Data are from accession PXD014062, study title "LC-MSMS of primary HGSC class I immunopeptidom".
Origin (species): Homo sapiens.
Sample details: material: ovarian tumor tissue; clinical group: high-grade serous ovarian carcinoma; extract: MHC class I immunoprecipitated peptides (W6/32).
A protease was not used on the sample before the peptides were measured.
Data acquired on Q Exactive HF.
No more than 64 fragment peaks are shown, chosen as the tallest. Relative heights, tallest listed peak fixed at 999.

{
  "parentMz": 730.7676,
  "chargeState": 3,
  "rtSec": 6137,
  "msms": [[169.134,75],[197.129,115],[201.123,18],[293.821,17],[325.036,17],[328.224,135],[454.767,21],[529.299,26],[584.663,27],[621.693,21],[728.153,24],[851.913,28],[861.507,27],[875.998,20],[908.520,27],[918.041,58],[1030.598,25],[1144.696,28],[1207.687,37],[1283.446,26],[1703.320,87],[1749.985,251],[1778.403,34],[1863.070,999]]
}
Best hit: LSEKAKPALEDLRQGLLPVL [60%]
Neutral mass: 2189.281 Da
Assignments:
169.134  internal PV-CO
197.129  internal PV
201.123  b2
328.224  y3
529.299  b5
1030.598  y19-NH3^2
1749.985  b16
1863.070  b17